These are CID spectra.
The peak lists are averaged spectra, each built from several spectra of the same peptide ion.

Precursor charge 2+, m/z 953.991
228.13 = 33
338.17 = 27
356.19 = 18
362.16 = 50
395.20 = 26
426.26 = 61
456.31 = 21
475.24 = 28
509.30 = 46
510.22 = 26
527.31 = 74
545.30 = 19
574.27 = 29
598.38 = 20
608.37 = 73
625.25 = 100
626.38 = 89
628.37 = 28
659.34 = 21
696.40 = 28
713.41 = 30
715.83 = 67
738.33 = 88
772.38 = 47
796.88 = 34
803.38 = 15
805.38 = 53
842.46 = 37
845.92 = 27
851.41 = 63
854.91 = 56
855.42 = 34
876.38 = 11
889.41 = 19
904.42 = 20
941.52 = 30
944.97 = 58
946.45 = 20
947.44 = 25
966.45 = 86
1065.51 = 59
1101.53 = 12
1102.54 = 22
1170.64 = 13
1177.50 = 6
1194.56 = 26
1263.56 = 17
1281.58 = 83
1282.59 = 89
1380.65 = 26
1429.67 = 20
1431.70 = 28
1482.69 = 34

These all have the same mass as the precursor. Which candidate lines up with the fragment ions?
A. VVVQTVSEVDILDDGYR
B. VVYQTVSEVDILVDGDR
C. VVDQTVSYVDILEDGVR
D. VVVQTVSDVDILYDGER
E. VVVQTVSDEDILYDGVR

Candidate A, VVVQTVSEVDILDDGYR. The matched b and y ions number 20 for A, 2 for B, 2 for C, 10 for D and 10 for E.

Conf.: 99%
Annotated peaks: 338.17 is y2, 395.20 is y3, 426.26 is b4, 509.30 is b5-H2O, 510.22 is y4, 527.31 is b5, 598.38 is a6, 608.37 is b6-H2O, 625.25 is y5, 626.38 is b6, 696.40 is b7-NH3, 713.41 is b7, 738.33 is y6, 796.88 is y14-NH3(2+), 805.38 is y14(2+), 842.46 is b8, 845.92 is y15-H2O(2+), 851.41 is y7, 854.91 is y15(2+), 855.42 is y15(2+) M+1, 904.42 is y16(2+), 941.52 is b9, 944.97 is prec-H2O(2+), 966.45 is y8, 1065.51 is y9, 1177.50 is y10-NH3, 1194.56 is y10, 1263.56 is y11-H2O, 1281.58 is y11, 1282.59 is y11 M+1, 1380.65 is y12